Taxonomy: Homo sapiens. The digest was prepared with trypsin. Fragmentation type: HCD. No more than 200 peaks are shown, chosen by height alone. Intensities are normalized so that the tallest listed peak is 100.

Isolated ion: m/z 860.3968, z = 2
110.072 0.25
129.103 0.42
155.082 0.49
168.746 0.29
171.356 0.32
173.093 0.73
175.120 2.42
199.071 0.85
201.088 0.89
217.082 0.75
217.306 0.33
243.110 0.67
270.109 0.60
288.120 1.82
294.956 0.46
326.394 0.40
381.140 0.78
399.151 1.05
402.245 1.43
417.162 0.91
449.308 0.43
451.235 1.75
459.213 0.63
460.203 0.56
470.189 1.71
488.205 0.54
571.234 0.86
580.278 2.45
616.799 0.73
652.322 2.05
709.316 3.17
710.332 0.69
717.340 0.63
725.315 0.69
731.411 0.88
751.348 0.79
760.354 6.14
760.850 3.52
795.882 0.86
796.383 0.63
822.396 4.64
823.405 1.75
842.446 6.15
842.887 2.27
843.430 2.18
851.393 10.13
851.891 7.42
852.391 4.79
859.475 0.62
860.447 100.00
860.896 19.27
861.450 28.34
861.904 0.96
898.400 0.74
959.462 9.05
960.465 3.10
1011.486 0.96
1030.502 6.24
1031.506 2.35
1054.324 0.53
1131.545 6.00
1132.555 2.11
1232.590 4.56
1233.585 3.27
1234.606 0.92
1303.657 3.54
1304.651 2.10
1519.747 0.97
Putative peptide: EASEATTAHLEEFQ(deam)R
Match confidence: almost certain, 99%
Theoretical neutral mass: 1718.7748 Da
Mass error: +2.5 ppm
Share of listed intensity explained: 39%
Bond coverage: 13 of 14
Source protein: Orofacial cleft 1 candidate gene 1 protein (OFCC1, Q8IZS5)
Location: 163-177
Protein's organism: Homo sapiens
Neutral mass: 1718.779 Da
Residues whose order the peaks leave open: F13-Q14
Peaks accounted for: immonium H at 110.072; a2 at 173.093; y1 at 175.120; int. SE-H2O at 199.071; b2 at 201.088; int. SE at 217.082; b3-H2O at 270.109; b3 at 288.120; b4-H2O at 399.151; b4 at 417.162; y3 at 451.235; a5 at 460.203; b5-H2O at 470.189; b5 at 488.205; b6-H2O at 571.234; y4 at 580.278; y10 2+ at 616.799; y11 2+ at 652.322; y5 at 709.316; y13-H2O 2+ at 751.348; y13 2+ at 760.354; y13 2+ 13C at 760.850; y14 2+ at 795.882; y14 2+ 13C at 796.383; y6 at 822.396; y6 13C at 823.405; precursor-H2O 2+ at 851.393; precursor-H2O 2+ 13C at 851.891; precursor-H2O 2+ 13C2 at 852.391; b9 at 898.400; y7 at 959.462; y7 13C at 960.465; b10 at 1011.486; y8 at 1030.502; y8 13C at 1031.506; y9 at 1131.545; y9 13C at 1132.555; y10 at 1232.590; y10 13C at 1233.585; y11 at 1303.657; y11 13C at 1304.651